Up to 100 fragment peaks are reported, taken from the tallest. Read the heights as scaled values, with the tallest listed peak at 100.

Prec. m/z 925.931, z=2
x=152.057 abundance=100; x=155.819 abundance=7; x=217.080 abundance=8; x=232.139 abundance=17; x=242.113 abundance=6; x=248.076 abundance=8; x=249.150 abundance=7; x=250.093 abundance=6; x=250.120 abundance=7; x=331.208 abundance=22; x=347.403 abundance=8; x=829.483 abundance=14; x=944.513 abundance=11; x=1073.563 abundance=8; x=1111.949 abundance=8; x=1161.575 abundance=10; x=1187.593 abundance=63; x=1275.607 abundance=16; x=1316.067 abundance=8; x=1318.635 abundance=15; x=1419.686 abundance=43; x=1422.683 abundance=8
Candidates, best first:
1. SGDTATMNEDGTINIVGR, highly likely
Modified residues: none | Theoretical neutral mass: 1849.8476 Da | Matched intensity: 51% | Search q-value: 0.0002 | Source protein: Medium-chain acyl-CoA ligase ACSF2, mitochondrial (acs-2, O18693) | Taxon: Caenorhabditis elegans | Stretches of unproven order: S1-A5, G11-I15, G17-R18
Marked peaks:
ion	m/z
y2+	232.14
y3+	331.21
y8+	829.48
y9+	944.51
y10+	1073.56
y11+	1187.59
y12+	1318.64
y13+	1419.69
internal-DT	217.08

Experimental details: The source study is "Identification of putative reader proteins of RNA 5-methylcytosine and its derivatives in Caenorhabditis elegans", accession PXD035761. Sample: Caenorhabditis elegans. Recorded for this sample: material: whole worm lysate, RNA bait pulldown; time: gravid adult; medium: NGM plates with E. coli HB101. Protein digestion was performed with trypsin. Spectra were acquired on Q Exactive. The peak lists were processed by MaxQuant, which moves fragments of known charge to their 1+ m/z.